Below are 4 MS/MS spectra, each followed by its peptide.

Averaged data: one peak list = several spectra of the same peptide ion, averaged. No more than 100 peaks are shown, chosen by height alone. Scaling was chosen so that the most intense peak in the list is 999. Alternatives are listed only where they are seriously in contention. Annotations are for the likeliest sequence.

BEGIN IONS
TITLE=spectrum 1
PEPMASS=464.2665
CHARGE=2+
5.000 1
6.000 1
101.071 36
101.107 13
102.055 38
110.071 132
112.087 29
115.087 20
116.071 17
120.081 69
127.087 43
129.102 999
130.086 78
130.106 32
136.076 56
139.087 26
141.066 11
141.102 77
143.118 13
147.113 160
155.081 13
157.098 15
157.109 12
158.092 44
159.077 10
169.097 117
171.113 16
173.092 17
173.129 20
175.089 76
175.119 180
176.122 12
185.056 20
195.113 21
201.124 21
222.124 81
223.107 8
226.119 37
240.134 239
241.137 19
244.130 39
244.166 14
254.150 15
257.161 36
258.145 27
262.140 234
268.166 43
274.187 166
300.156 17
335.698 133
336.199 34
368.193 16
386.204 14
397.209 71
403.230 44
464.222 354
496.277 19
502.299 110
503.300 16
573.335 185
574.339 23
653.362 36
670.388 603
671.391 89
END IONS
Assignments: 175.119 y1+ +R | 274.187 y2+ +V | 403.230 y3+ +E | 502.299 y4+ +V | 573.335 y5+ +A | 670.388 y6+ +P | 335.698 y6++ | 258.145 b2+ +EK | 157.109 y1-H2O+ | 158.092 y1-NH3+ | 257.161 y2-NH3+ | 386.204 y3-NH3+ | 653.362 y6-NH3+ | 240.134 b2-H2O+ | 254.150 b5-H2O++ | 102.055 a1+ | 141.102 internal PA-CO | 143.118 internal AV-CO | 169.097 internal PA | 171.113 internal AV | 268.166 internal PAV | 300.156 internal AVE | 397.209 internal PAVE | 496.277 internal PAVEV | 101.107 K immonium | 112.087 R-NH3 immonium | 176.122 y1+ isotope | 241.137 b2-H2O+ isotope | 336.199 y6++ isotope | 503.300 y4+ isotope | 574.339 y5+ isotope | 671.391 y6+ isotope
Assignment: EKPAVEVR (confidence 99%)
Elemental formula: C40H70N12O13
Explained intensity: 48%
Bond coverage: 6 of 7
Organism: Escherichia coli

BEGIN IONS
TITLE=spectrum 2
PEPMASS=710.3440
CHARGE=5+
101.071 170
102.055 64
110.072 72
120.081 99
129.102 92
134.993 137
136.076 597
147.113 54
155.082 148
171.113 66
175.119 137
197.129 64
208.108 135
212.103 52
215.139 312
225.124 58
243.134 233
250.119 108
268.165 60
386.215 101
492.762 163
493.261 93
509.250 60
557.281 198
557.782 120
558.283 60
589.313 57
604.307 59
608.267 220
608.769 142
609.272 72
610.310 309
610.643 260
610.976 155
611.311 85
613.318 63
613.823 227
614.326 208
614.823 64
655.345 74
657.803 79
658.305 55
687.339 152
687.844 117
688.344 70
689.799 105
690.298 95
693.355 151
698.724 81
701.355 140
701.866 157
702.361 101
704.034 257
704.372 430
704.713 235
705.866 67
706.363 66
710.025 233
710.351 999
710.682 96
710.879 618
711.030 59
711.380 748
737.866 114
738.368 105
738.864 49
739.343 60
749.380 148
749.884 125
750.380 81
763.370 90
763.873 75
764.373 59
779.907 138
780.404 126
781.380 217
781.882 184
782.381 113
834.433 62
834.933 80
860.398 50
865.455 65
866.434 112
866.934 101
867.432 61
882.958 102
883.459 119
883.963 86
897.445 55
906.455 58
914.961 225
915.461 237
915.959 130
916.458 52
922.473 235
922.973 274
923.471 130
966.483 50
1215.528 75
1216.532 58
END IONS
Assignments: 175.119 y1+ +R | 613.318 y5+ | 492.762 y9++ | 557.281 y10++ +E | 613.823 y11++ +L | 687.339 y12++ +M[Oxidation] | 737.866 y13++ +T | 781.380 y14++ +S | 866.434 y16++ +GL | 914.961 y17++ +P | 610.310 y17+++ | 243.134 b2+ +EI | 860.398 b15++ | 655.345 y12-CH4SO++ | 705.866 y13-CH4SO++ | 749.380 y14-CH4SO++ | 834.433 y16-CH4SO++ | 882.958 y17-CH4SO++ | 906.455 y17-NH3++ | 225.124 b2-H2O+ | 102.055 a1+ | 215.139 a2+ | 710.351 parent^5 | 155.082 internal PG | 171.113 internal GL | 197.129 internal VP | 212.103 internal PN | 268.165 internal PGL | 110.072 H immonium | 120.081 F immonium | 136.076 Y immonium | 493.261 y9++ isotope | 557.782 y10++ isotope | 558.283 y10++ 2nd isotope | 610.643 y17+++ isotope | 610.976 y17+++ 2nd isotope | 611.311 y17+++ 3rd isotope | 614.326 y11++ isotope | 614.823 y11++ 2nd isotope | 687.844 y12++ isotope | 688.344 y12++ 2nd isotope | 706.363 y13-CH4SO++ isotope | 738.368 y13++ isotope | 738.864 y13++ 2nd isotope | 749.884 y14-CH4SO++ isotope | 750.380 y14-CH4SO++ 2nd isotope | 781.882 y14++ isotope | 782.381 y14++ 2nd isotope | 834.933 y16-CH4SO++ isotope | 866.934 y16++ isotope | 867.432 y16++ 2nd isotope | 883.459 y17-CH4SO++ isotope | 883.963 y17-CH4SO++ 2nd isotope | 915.461 y17++ isotope | 915.959 y17++ 2nd isotope | 916.458 y17++ 3rd isotope
Assignment: EIYPNGTETHTYVDVPGLSTM[Oxidation]LEGASRPGHFR (confidence 90%)
Elemental formula: C155H235N43O51S
Explained intensity: 55%
Bond coverage: 11 of 31
Organism: Escherichia coli

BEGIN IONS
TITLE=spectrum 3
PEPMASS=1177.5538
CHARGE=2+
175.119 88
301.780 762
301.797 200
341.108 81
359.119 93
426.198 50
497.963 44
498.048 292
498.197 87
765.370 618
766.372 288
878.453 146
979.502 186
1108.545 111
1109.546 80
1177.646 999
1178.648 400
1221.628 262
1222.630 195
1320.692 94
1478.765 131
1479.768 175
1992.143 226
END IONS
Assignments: 175.119 y1+ +R | 765.370 y6+ | 878.453 y7+ +L | 979.502 y8+ +T | 1108.545 y9+ +E | 1221.628 y10+ +L | 1320.692 y11+ +V | 1478.765 y13+ +GT | 359.119 b3+ +EDN | 341.108 b3-H2O+ | 766.372 y6+ isotope | 1109.546 y9+ isotope | 1222.630 y10+ isotope | 1479.768 y13+ isotope
Assignment: EDNIEM[Oxidation]QGTVLETLPNTMFR (confidence 90%)
Elemental formula: C99H160N26O36S2
Explained intensity: 45%
Bond coverage: 9 of 19
Organism: Escherichia coli

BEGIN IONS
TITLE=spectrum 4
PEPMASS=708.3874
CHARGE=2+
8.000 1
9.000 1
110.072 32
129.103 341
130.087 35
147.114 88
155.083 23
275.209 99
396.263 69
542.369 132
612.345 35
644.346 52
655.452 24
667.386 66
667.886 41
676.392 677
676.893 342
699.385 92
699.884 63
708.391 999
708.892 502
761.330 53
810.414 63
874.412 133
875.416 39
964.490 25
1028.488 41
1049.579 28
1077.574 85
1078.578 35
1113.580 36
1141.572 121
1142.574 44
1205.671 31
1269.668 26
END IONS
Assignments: 147.114 y1+ +K | 275.209 y2+ +K | 542.369 y5+ +PGL | 655.452 y6+ +I | 761.330 b7+ | 874.412 b8+ +I | 1028.488 b10+ +PG | 1141.572 b11+ +L | 1269.668 b12+ +K | 129.103 y1-H2O+ | 130.087 y1-NH3+ | 810.414 b8-CH4SO+ | 964.490 b10-CH4SO+ | 1077.574 b11-CH4SO+ | 1205.671 b12-CH4SO+ | 1113.580 a11+ | 676.392 parent-CH4SO++ | 699.385 parent-H2O++ | 708.391 parent++ | 396.263 internal PGLK | 676.893 parent-CH4SO++ isotope | 699.884 parent-H2O++ isotope | 708.892 parent++ isotope | 875.416 b8+ isotope | 1078.578 b11-CH4SO+ isotope | 1142.574 b11+ isotope
Assignment: EAAM[Oxidation]RGEIPGLKK (confidence 90%)
Elemental formula: C60H106N18O19S
Explained intensity: 94%
Bond coverage: 5 of 12
Organism: Escherichia coli

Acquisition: Sample from Escherichia coli. How were the ions fragmented? By HCD.